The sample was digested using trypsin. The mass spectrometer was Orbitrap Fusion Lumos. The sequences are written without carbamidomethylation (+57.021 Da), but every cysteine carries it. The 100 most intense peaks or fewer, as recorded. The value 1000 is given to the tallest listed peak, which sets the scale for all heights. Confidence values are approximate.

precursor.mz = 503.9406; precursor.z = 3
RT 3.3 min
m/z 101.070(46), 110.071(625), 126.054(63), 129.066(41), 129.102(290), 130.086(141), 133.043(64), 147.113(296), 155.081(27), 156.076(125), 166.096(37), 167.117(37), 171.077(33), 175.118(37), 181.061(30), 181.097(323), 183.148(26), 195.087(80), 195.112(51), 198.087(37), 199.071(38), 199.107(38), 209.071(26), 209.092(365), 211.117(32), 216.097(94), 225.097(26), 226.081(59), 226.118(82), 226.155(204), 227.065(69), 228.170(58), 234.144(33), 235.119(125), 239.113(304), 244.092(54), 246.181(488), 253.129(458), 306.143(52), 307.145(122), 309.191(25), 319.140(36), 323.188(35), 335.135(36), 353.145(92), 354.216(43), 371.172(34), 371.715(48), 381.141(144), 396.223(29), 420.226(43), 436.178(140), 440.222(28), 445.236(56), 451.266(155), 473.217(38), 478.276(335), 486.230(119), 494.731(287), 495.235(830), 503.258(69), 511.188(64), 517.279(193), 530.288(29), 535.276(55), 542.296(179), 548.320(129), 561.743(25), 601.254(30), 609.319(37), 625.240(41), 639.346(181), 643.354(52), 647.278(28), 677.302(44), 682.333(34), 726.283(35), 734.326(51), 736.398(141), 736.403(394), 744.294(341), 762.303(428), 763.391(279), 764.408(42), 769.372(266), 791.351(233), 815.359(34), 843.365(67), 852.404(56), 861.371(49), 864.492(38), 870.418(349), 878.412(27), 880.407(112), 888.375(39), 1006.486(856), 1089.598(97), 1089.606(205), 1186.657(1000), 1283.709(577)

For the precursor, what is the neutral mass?
From (m/z − 1.00728) × 3 we get 1508.800 Da.

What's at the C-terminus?
Lysine, written K.

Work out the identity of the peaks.
y1 147.113; y2 234.144; y4 445.236; y5 542.296; y6 639.346; y7 736.398; y8 864.492; y10 1089.606; y11 1186.657; y11^3 396.223; y12 1283.709; y1-H2O 129.102; y1-NH3 130.086; b2-H2O 209.092; b3-H2O 306.143; a2 199.107; internal PQK 354.216; internal PPPQ 420.226; internal PPQK 451.266; internal PPPPN 503.258; internal PPPPQ 517.279; internal PPPQK 548.320; immonium Q 101.070

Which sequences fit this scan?
EPPPPQKPPPPNSK
Assignment confidence: 0.99
Not ruled out: none
Likely also present: HTSFSSDVK (2+), giving b2 239.113; y2 246.181; b4 473.217; y5 535.276; b6 647.278; b7 762.303; y7 769.372; b8 861.371; y8 870.418